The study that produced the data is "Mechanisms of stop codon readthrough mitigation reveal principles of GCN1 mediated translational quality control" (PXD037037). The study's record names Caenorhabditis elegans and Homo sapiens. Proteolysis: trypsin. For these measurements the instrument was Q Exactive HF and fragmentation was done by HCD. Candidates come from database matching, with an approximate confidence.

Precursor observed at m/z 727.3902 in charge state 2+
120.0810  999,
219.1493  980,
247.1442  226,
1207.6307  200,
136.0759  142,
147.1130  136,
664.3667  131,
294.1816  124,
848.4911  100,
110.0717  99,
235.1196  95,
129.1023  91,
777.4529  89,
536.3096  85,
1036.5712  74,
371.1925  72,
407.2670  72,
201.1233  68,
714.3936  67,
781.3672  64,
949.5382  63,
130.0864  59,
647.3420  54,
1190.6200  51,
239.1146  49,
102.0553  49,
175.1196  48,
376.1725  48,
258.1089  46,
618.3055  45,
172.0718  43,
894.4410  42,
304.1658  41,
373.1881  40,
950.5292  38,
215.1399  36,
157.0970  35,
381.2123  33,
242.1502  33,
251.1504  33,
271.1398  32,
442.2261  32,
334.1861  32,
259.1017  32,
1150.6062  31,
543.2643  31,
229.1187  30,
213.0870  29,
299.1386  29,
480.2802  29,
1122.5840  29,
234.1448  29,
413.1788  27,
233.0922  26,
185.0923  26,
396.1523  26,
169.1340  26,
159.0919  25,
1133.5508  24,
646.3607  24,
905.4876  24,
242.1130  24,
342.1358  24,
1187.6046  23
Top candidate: FVGNSTAIQELFK
Conf.: confident
Mods: none | Formula: C67H104N16O20 | Theoretical neutral mass: 1452.7613 Da | Intensity explained: 73% | Bonds covered: 11 of 12 | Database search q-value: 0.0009
Explained peaks:
102.0553,immonium E
120.0810,immonium F
129.1023,y1-H2O+
130.0864,y1-NH3+
147.1130,y1+
157.0970,internal VG
172.0718,internal GN
219.1493,a2+
242.1502,internal IQ
247.1442,b2+
258.1089,internal QE
259.1017,internal GNS
271.1398,internal VGN
294.1816,y2+
304.1658,b3+
371.1925,internal IQE
407.2670,y3+
536.3096,y4+
646.3607,y5-H2O+
647.3420,y5-NH3+
664.3667,y5+
777.4529,y6+
848.4911,y7+
949.5382,y8+
1036.5712,y9+
1150.6062,y10+
1190.6200,y11-NH3+
1207.6307,y11+